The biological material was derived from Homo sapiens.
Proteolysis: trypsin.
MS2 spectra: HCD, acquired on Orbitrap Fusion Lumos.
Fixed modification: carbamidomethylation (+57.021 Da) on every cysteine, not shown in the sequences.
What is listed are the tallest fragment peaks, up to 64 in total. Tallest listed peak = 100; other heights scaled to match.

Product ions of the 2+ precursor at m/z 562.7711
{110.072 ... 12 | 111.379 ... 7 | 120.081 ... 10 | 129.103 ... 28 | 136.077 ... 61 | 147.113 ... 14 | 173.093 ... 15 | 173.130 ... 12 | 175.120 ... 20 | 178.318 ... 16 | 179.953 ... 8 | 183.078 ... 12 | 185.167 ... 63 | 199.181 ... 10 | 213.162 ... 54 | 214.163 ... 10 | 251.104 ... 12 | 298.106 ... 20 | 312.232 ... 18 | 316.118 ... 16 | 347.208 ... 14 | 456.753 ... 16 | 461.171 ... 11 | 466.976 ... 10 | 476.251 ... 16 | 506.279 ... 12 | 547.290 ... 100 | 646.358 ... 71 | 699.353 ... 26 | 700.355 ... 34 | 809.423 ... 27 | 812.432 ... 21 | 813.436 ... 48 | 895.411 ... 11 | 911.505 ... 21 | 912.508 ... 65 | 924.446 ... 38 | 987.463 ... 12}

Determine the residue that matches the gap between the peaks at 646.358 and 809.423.
The spacing of 163.065 matches tyrosine (Y), whose residue mass is 163.063.

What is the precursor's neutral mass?
A neutral mass of 1123.528 Da follows from (m/z − 1.00728) × 2.

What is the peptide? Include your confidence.
EADYVAQ[Deamidated]ATR (prob. 99%)

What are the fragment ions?
136.077,immonium Y
173.093,a2
175.120,y1
183.078,b2-H2O
298.106,b3-H2O
316.118,b3
347.208,y3
461.171,b4-H2O
476.251,y4
547.290,y5
646.358,y6
809.423,y7
924.446,y8

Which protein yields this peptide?
Heme-binding protein 1 (HEBP1, Q9NRV9), residues 141 to 150.